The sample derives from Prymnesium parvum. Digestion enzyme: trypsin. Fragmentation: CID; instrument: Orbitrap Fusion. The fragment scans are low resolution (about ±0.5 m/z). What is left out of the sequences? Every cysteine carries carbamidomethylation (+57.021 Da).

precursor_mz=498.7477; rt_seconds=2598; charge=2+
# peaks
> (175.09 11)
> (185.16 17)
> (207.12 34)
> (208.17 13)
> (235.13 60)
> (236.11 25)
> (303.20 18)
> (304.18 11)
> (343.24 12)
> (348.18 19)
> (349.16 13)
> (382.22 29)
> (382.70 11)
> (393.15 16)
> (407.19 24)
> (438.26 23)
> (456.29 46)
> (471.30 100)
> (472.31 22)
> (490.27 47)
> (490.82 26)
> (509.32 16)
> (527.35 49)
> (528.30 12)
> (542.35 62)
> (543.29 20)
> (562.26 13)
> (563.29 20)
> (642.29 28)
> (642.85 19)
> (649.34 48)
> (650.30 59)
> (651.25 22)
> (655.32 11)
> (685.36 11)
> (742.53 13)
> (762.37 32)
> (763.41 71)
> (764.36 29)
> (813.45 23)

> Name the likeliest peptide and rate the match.
  YALSCVQR, 99%

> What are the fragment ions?
m/z 175.09: y1
m/z 207.12: a2
m/z 235.13: b2
m/z 303.20: y2
m/z 348.18: b3
m/z 562.26: y4
m/z 649.34: y5
m/z 762.37: y6

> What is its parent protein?
V-type proton ATPase subunit H (AB1Y20_004978, A0AB34J4X6), residues 438 to 445.

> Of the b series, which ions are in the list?
b2 and b3.